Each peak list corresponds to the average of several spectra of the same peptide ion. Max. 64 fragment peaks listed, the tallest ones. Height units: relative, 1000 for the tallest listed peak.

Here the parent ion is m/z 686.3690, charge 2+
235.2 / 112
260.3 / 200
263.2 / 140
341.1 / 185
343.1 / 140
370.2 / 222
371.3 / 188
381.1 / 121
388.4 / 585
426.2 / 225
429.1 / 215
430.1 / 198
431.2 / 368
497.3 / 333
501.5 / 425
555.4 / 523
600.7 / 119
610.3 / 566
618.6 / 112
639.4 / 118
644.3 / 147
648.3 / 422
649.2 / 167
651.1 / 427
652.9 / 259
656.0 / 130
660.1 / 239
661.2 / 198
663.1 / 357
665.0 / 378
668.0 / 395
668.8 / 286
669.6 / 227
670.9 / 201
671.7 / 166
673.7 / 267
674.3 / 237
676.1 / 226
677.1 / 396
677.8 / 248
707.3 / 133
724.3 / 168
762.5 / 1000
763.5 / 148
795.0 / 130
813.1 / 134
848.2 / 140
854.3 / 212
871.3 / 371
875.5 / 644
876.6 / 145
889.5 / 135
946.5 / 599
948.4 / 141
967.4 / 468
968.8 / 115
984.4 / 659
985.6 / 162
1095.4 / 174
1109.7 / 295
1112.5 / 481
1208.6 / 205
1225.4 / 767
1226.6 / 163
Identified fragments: 260.3 is y(2) +IK; 388.4 is y(3) +Q; 501.5 is y(4) +L; 648.3 is y(5) +F; 762.5 is y(6) +N; 875.5 is y(7) +L; 946.5 is y(8) +A; 1109.7 is y(9) +Y; 555.4 is y(9)^2+; 263.2 is b(2) +DF; 426.2 is b(3) +Y; 497.3 is b(4) +A; 610.3 is b(5) +L; 724.3 is b(6) +N; 871.3 is b(7) +F; 984.4 is b(8) +L; 1112.5 is b(9) +Q; 1225.4 is b(10) +I; 370.2 is y(3)-H2O; 707.3 is b(6)-NH3; 854.3 is b(7)-NH3; 1095.4 is b(9)-NH3; 1208.6 is b(10)-NH3; 235.2 is a(2); 677.1 is p-H2O^2+; 649.2 is y(5) isotope; 763.5 is y(6) isotope; 876.6 is y(7) isotope; 985.6 is b(8) isotope; 1226.6 is b(10) isotope
Best candidate: DFYALNFLQIK - 0.99
Modified residues: none
Intensity explained: 59%
Residues whose order the peaks leave open: D1-F2

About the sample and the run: This one is from Schizosaccharomyces pombe. Fragmentation = CID. Expect fragment mass errors of up to 0.5 m/z.